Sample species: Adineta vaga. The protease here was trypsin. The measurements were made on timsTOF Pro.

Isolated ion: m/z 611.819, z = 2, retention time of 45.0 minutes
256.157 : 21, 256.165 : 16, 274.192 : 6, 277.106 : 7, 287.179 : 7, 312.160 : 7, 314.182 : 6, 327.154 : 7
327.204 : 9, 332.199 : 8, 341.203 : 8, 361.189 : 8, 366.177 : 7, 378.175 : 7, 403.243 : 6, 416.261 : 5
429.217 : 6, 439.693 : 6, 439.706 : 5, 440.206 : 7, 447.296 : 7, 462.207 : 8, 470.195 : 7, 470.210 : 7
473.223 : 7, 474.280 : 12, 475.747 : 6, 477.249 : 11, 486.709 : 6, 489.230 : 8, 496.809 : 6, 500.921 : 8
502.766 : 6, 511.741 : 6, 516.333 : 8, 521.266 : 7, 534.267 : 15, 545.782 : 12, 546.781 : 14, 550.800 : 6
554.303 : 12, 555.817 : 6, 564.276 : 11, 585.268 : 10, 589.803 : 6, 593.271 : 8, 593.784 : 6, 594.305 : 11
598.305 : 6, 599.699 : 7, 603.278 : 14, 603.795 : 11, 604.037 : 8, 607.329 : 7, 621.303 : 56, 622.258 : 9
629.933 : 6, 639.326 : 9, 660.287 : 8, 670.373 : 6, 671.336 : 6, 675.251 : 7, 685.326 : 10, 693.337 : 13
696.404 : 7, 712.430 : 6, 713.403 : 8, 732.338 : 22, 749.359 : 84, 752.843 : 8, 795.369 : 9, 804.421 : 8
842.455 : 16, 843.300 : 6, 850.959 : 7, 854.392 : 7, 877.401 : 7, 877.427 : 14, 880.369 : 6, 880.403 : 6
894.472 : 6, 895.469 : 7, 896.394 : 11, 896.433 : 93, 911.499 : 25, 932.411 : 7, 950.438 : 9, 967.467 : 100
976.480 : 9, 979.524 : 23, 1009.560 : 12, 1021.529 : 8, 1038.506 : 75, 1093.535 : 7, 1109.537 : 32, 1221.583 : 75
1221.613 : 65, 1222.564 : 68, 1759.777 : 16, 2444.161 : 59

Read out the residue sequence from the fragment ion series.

For precursor m/z 611.819 and charge 2+: neutral mass 1221.623 Da.

Starting from water plus a proton (19.018), the y series reads from the C-terminus:
y2 274.192: +255.174 = maybe R + V; order not shown
y4 534.267: +260.075 = maybe E + M; order not shown
y5 621.303: +87.036 = S
y6 749.359: +128.056 = Q
y7 896.433: +147.074 = F
y8 967.467: +71.034 = A
y9 1038.506: +71.039 = A
y10 1109.537: +71.031 = A
Last y ion to MH+: 113.09 = L/I

The b series goes from the N-terminus, and its starting value is a proton (1.007):
b? 256.165: +255.158 = maybe R + V; order not shown
b? 327.204: +71.039 = A
b? 474.280: +147.076 = F

From these steps alone: LAAAFQS[260.075 Da][255.174 Da]. Read L as L or I.

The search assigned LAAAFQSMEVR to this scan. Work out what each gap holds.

260.075 Da is ME, whose residues add up to 260.083.
255.174 Da is VR, whose residues add up to 255.170.
Calculated mass 1221.618 Da; observed 1221.623 Da.

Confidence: high
Marked peaks: 274.192 (y2); 534.267 (y4); 621.303 (y5); 749.359 (y6); 896.433 (y7); 967.467 (y8); 1038.506 (y9); 1109.537 (y10); 256.165 (b3); 327.204 (b4); 474.280 (b5); 732.338 (y6-NH3); 366.177 (y6-H2O^2); 439.706 (y7-H2O^2); 440.206 (y7-NH3^2); 950.438 (y8-NH3); 932.411 (b9-NH3); 361.189 (int AAAF)